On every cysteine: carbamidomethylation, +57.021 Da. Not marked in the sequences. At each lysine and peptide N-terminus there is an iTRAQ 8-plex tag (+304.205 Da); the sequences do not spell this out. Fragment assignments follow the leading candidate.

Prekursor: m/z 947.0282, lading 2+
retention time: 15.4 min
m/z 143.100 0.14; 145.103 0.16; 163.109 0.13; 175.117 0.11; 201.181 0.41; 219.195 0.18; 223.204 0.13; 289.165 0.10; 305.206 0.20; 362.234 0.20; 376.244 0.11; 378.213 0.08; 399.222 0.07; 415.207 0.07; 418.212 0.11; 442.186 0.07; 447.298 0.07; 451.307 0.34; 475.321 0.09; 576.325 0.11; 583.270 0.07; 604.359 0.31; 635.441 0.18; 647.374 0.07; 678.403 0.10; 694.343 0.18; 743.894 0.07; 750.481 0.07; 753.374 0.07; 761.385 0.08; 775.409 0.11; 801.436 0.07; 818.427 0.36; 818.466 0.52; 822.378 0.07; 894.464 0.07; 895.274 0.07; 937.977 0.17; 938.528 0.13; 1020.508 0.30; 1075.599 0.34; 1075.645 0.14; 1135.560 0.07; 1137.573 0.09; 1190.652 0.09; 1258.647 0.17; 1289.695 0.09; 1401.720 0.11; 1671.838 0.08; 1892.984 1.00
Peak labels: [(635.44, "y3 +ALK"), (750.48, "y4 +D"), (1075.60, "y7 +PNN"), (1190.65, "y8 +D"), (1289.70, "y9 +V"), (362.23, "b1 +G"), (475.32, "b2 +L"), (604.36, "b3 +E"), (818.47, "b5 +VD"), (1401.72, "y10-NH3"), (938.53, "precursor-NH3++")]
Assignment: GLEVDPNNDALK
Conf.: 0.99
PTMs: only the fixed ones
Theoretical neutral mass: 1892.0465 Da
Bonds covered: 7 of 11
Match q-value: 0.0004
Protein's organism: Arachis hypogaea
Neutral mass: 1892.042 Da

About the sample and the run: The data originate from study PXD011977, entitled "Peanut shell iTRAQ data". Biological source: Arachis hypogaea. Sample details: run type: fraction series; material: shell; extract: high-pH reversed-phase peptide fraction; itraq channels: mixed treatment conditions. The peptides come from proteins digested with trypsin. MS used: TripleTOF 5600.